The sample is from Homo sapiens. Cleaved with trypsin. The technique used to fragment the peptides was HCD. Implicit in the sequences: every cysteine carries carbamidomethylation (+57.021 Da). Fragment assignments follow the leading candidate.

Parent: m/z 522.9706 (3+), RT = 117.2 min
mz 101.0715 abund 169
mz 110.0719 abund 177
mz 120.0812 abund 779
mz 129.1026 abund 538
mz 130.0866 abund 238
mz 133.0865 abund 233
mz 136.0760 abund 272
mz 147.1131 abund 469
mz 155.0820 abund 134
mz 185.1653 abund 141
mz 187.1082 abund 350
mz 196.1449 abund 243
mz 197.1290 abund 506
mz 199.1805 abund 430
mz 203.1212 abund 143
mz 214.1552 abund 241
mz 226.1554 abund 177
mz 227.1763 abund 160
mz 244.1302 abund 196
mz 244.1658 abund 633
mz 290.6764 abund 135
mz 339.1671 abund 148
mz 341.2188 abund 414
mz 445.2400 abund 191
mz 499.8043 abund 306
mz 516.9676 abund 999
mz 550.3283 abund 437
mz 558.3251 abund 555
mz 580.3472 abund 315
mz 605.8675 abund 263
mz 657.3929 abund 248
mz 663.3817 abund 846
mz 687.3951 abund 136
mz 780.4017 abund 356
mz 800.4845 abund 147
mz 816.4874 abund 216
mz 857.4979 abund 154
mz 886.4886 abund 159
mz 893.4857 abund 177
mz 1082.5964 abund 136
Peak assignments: 516.9676 -> p-18^3 | 663.3817 -> y12^2 | 244.1658 -> y2 | 558.3251 -> y5 | 129.1026 -> y1-18 | 147.1131 -> y1 | 780.4017 -> b7-17 | 605.8675 -> y11^2 | 657.3929 -> y6 | 214.1552 -> a2 | 130.0866 -> y1-17 | 445.2400 -> y4 | 226.1554 -> y2-18 | 893.4857 -> b8-17 | 101.0715 -> a1 | 339.1671 -> b3-18
Best hit: QLDGIRNIVLSNPK (almost certain, 99%)
Calculated monoisotopic mass: 1565.8889 Da | Error: +0.7 ppm | Share of listed intensity explained: 50% | Taxon: Homo sapiens